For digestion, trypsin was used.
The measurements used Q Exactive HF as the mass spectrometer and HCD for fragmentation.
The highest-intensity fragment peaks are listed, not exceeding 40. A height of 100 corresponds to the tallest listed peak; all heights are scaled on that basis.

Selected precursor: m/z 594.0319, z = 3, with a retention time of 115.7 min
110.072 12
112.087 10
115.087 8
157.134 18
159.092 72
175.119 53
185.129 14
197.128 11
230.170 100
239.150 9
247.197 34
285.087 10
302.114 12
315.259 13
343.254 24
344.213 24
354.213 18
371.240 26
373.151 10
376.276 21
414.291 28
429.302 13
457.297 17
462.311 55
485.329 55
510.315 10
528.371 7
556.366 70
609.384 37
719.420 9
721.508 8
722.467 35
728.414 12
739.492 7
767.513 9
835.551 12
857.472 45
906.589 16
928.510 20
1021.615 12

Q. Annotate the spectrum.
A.
m/z 175.12: y1 +R
m/z 371.24: y3 +PV
m/z 739.49: y6 +IVR
m/z 462.31: y8^2 +AL
m/z 719.42: y13^2
m/z 343.25: b1 +(+229.16)-L
m/z 414.29: b2 +A
m/z 485.33: b3 +A
m/z 556.37: b4 +A
m/z 857.47: b6 +WD
m/z 928.51: b7 +A
m/z 354.21: y3-NH3
m/z 510.32: y4-NH3
m/z 609.38: y5-NH3
m/z 722.47: y6-NH3
m/z 835.55: y7-NH3
m/z 906.59: y8-NH3
m/z 1021.62: y9-NH3
m/z 315.26: a1
m/z 528.37: a4
m/z 157.13: int(AL-CO)
m/z 185.13: int(AL)
m/z 197.13: int(PV)
m/z 302.11: int(WD)
m/z 373.15: int(AWD)
m/z 112.09: imm(R-NH3)
m/z 159.09: imm(W)
m/z 230.17: tag ion

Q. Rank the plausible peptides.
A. (+229.16)-LAAAWDALIVRPVR
Estimated confidence: very strong

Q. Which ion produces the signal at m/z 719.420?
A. Peak m/z 719.420 -> y13^2: the last 13 residues (AAAWDALIVRPVR), charge 2+.

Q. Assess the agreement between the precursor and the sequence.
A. Calculation gives m/z 594.0313, hence an error of +0.9 ppm.

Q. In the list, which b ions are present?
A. b1, b2, b3, b4, b6 and b7.